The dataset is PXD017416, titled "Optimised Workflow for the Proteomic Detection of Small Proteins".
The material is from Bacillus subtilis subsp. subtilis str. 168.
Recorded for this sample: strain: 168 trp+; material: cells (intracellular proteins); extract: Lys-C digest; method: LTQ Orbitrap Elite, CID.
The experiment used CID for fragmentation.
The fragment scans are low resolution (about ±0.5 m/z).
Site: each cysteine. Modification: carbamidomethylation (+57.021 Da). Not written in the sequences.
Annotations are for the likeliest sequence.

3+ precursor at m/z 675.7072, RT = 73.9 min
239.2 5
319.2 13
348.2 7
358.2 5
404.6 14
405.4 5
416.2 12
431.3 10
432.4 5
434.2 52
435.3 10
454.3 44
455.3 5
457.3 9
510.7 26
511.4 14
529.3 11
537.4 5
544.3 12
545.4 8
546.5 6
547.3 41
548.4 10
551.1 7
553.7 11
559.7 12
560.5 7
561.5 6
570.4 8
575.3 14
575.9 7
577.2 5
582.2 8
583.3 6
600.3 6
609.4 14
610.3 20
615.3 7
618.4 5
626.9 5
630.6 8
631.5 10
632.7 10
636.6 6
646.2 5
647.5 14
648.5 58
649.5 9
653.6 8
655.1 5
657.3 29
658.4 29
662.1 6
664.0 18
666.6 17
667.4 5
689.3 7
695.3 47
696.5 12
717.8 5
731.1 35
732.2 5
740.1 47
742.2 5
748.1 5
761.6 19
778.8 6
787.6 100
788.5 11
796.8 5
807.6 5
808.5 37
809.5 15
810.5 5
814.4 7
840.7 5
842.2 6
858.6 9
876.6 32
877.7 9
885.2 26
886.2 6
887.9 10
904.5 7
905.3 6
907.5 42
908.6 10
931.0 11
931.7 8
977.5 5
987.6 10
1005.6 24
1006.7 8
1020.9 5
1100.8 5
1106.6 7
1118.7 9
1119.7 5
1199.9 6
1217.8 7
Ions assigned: y3 at 319.2; y4 at 434.2; y5 at 547.3; y6 at 648.5; y7 at 761.6; y8 at 876.6; y9 at 1005.6; y10 at 1118.7; y10^2 at 559.7; y11 at 1217.8; y11^2 at 609.4; b2 at 239.2; b6 at 695.3; b7 at 808.5; b8 at 907.5; b8^2 at 454.3; b9^2 at 510.7; b10^2 at 575.3; b13^2 at 740.1; b16^2 at 904.5; y5-H2O at 529.3; y8-H2O at 858.6; y9-H2O at 987.6; b13-H2O^2 at 731.1; b14-H2O^2 at 787.6; y4 iso1 at 435.3; y5 iso1 at 548.4; y6 iso1 at 649.5; b7 iso1 at 809.5; y8 iso1 at 877.7; b8 iso1 at 908.6; y9 iso1 at 1006.7; y10 iso1 at 1119.7
Likeliest peptide: (+26)-VIDNNIIVLEDLTLDTAK (leaning, 80%)